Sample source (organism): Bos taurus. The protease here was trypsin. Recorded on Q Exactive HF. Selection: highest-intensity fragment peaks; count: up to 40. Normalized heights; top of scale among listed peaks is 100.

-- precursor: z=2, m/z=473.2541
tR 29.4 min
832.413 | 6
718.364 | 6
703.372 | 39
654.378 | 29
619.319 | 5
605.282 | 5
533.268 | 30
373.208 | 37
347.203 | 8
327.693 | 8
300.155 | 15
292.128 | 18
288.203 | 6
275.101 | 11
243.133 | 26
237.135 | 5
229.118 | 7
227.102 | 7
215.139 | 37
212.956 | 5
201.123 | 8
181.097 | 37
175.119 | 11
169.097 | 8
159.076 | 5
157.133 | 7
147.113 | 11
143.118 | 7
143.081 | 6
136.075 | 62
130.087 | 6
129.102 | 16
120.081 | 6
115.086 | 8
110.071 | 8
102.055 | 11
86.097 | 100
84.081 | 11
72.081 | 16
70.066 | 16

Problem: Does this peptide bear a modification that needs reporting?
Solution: Modifications to report: none.

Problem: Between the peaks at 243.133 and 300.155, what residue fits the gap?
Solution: Observed 57.022, residue mass 57.021, matched to glycine (G).

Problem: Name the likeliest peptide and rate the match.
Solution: LEGIGEATR
P(correct): 99%
Competing matches: none

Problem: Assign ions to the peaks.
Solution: 86.097: imm L/I, 102.055: imm E, 175.119: y1, 215.139: a2, 243.133: b2, 300.155: b3, 347.203: y3, 533.268: y5, 703.372: y7, 832.413: y8

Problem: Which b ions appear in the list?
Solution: b2 and b3.

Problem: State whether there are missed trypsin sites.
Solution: Missed cleavages: none.